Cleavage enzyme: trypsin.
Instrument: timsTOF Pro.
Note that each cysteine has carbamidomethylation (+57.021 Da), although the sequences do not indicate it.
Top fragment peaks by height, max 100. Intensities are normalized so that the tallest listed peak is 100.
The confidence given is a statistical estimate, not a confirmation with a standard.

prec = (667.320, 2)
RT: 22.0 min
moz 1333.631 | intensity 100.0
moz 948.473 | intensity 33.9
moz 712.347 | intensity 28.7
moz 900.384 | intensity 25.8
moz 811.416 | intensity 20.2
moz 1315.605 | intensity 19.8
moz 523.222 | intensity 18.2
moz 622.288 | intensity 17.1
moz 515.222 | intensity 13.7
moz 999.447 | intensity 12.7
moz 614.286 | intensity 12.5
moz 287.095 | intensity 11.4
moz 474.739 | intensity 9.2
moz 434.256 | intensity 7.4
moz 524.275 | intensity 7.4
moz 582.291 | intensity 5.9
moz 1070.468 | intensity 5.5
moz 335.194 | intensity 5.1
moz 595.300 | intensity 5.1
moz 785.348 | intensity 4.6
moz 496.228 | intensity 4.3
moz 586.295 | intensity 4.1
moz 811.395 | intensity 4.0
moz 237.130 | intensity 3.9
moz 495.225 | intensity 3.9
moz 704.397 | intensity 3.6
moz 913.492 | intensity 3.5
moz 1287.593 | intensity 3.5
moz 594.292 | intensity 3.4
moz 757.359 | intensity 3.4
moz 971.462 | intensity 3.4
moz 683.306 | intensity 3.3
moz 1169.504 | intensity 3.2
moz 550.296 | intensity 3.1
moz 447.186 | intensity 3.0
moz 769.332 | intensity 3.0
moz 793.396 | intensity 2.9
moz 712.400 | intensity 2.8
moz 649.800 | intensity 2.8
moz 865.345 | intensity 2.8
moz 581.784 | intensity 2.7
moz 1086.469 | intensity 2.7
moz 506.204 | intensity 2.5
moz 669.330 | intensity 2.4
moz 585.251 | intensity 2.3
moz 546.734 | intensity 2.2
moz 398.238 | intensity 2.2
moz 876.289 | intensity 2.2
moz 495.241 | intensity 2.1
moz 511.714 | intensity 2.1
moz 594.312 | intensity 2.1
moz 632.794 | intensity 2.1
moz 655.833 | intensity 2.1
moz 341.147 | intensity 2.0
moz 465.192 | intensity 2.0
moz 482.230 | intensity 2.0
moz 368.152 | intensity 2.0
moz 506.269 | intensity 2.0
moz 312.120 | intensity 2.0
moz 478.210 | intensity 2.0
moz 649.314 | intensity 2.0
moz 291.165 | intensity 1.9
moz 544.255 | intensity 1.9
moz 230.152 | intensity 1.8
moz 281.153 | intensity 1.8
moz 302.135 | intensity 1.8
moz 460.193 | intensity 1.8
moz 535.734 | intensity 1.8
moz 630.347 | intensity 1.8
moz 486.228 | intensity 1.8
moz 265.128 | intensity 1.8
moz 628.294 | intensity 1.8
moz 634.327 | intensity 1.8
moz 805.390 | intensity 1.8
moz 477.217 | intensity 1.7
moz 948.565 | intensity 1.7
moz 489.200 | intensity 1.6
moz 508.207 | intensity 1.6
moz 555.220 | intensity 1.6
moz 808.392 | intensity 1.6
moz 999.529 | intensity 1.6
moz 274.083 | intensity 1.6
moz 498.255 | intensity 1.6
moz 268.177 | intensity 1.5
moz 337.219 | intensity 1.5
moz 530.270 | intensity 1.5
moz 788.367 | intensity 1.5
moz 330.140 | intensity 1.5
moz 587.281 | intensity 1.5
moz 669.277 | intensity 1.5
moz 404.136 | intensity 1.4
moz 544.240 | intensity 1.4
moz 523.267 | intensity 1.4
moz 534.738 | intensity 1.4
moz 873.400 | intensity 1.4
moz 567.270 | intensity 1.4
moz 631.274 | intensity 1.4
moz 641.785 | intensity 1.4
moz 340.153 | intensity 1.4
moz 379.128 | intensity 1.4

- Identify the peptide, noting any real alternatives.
  GNDVHVYDVSTK (very high, 99%)

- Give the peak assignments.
  - 230.152: y2-H2O
- 287.095: b3
- 302.135: internal DVS
- 335.194: y3
- 368.152: b4-H2O
- 434.256: y4
- 465.192: internal YDVS
- 474.739: y8^2+
- 495.225: a5
- 506.204: b5-NH3
- 515.222: internal HVYD
- 523.222: b5
- 524.275: y9^2+
- 534.738: b10-H2O^2+
- 581.784: y10^2+
- 585.251: b11-H2O^2+
- 594.292: a6
- 622.288: b6
- 712.347: y6
- 757.359: a7
- 785.348: b7
- 793.396: y7-H2O
- 811.416: y7
- 900.384: b8
- 948.473: y8
- 999.447: b9
- 1086.469: b10
- 1169.504: b11-H2O
- 1333.631: p

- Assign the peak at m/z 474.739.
  The annotation at m/z 474.739 is y8^2+, which stands for the last 8 residues (HVYDVSTK), charge 2+.